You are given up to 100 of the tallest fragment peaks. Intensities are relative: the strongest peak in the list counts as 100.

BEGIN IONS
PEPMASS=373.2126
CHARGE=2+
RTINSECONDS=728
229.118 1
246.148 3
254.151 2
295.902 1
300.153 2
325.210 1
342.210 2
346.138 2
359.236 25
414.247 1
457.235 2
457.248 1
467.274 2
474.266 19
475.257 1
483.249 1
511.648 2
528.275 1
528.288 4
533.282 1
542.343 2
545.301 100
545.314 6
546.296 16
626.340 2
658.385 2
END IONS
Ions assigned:
m/z 359.236: y3 +IAR
m/z 474.266: y4 +D
m/z 545.301: y5 +A
m/z 658.385: y6 +I
m/z 342.210: y3-NH3
m/z 457.235: y4-NH3
m/z 528.275: y5-NH3
m/z 254.151: b3-H2O
m/z 229.118: int DI
m/z 300.153: int IAD
Call: SIADIAR, probability 95%
PTMs: none
Molecular formula: C31H56N10O11
Calculated monoisotopic mass: 744.4130 Da
Mass error: -3.2 ppm
Bonds covered: 4 of 6
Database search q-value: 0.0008
Precursor neutral mass: 744.411 Da
Residues whose order the peaks leave open: I5-R7

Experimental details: Sample: Caulobacter vibrioides. Sample details: material: whole cells (total protein fraction). The peptides come from proteins digested with trypsin. Instrument = timsTOF Pro.